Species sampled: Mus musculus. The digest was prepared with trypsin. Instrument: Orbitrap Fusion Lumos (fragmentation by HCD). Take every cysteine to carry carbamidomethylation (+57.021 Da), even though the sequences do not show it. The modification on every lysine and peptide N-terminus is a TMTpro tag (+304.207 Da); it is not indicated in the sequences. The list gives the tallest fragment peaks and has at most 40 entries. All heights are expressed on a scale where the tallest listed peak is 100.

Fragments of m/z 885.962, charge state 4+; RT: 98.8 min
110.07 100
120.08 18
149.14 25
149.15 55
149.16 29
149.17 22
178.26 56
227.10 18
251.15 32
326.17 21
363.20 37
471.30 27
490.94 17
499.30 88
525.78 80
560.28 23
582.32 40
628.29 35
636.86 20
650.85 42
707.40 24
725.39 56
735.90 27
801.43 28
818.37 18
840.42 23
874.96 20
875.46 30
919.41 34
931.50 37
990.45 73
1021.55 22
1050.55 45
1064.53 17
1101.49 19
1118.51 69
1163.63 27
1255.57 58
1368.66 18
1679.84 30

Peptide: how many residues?
The peptide has 28 residues.

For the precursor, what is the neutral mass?
First m/z − 1.00728, then × 4: 3539.819 Da.

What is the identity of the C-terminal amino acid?
The residue is arginine (R).

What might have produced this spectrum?
GHPEPLDLHLGMFLPTLLHQATEEQQER
Estimated probability: 0.99
Alternatives: none

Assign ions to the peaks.
ion	m/z
y4	560.28
y6	818.37
y7	919.41
y8	990.45
y9	1118.51
y10	1255.57
y10++	628.29
y11	1368.66
y14	1679.84
y14++	840.42
y18++	1064.53
b2	499.30
b4	725.39
b4++	363.20
b7	1050.55
b7++	525.78
b8	1163.63
b8++	582.32
b9++	650.85
b10++	707.40
b11++	735.90
b11+++	490.94
b12++	801.43
b13++	874.96
b14++	931.50
y9-NH3	1101.49
b16-H2O++	1021.55
a2	471.30
internal PE	227.10
internal LH	251.15
internal PLD	326.17
imm(H)	110.07
imm(F)	120.08
b13++ isotope	875.46